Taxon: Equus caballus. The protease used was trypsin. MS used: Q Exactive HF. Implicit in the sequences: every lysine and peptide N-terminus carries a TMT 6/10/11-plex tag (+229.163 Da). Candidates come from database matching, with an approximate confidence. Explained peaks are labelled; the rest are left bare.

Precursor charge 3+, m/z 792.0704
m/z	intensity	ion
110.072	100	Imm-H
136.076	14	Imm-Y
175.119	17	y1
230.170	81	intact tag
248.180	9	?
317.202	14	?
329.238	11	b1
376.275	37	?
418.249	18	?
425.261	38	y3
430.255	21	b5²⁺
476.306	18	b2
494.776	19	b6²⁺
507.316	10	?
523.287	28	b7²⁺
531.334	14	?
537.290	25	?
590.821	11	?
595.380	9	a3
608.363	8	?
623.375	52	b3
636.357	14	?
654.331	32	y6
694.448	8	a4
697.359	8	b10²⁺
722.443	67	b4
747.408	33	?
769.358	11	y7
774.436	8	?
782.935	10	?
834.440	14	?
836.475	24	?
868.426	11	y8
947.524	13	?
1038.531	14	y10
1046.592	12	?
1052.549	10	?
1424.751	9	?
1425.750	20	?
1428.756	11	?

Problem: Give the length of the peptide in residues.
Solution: A total of 19 residues.

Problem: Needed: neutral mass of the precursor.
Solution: Multiplying (m/z − 1.00728) by 3 gives a neutral mass of 2373.189 Da.

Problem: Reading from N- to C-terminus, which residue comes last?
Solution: R (arginine).

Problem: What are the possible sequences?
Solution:
- VFFVHEGYQGLVDGGDHIR (0.99)

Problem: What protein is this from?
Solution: ATP-dependent 6-phosphofructokinase, muscle type (PFKM, Q867C9), residues 48 to 66.

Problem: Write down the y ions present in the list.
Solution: y1, y3, y6, y7, y8 and y10.

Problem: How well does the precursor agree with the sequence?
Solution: The m/z should be 792.0762 in theory, so the error is -7.4 ppm.